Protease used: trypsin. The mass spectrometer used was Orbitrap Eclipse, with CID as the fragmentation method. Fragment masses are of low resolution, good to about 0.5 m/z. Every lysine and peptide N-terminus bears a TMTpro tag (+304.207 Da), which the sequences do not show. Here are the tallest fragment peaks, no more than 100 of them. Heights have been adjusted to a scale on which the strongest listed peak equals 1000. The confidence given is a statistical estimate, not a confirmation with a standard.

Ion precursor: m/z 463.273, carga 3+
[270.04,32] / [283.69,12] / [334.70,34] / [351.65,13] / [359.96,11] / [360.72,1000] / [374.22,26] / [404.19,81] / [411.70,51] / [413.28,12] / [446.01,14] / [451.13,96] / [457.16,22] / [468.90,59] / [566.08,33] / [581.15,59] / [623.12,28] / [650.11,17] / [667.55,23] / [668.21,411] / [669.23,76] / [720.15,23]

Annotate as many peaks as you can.
y1: 451.13
y2: 566.08
y3: 623.12
y4: 720.15
y4^2: 360.72
y5^2: 404.19
b2: 581.15
b3: 668.21
b5^2: 411.70
b4-18^2: 374.22
precursor-18^3: 457.16
b3 isotope: 669.23

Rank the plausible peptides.
YISPGDK
Probability correct: 99%